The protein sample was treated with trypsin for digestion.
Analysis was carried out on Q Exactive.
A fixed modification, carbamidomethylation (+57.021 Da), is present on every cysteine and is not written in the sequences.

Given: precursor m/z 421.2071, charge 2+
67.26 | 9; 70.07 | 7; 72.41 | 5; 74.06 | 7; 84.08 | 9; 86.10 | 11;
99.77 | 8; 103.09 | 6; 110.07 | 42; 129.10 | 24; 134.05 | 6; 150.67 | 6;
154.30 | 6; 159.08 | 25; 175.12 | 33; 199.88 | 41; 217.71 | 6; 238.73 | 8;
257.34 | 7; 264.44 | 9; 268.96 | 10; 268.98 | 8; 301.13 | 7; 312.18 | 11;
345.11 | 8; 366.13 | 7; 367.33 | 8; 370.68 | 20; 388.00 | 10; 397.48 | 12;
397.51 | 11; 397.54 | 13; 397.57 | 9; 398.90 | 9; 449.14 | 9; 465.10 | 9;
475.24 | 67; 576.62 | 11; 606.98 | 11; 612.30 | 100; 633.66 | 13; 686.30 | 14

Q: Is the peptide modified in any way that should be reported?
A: None.

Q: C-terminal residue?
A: R, arginine.

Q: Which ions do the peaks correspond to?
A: {"175.12": "y1 +R", "312.18": "y2 +H", "475.24": "y3 +Y", "612.30": "y4 +H", "370.68": "y6^2+ +GA", "159.08": "b2 +TG", "74.06": "a1", "301.13": "internal-HY", "110.07": "imm(H)"}

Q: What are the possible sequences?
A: TGAHYHR [high]

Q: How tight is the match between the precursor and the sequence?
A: Using the theoretical m/z of 421.2068, one obtains an error of +0.7 ppm.

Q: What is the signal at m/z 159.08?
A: The peak at m/z 159.08 is b2: the first 2 residues (TG), charge 1+.

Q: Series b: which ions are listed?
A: b2.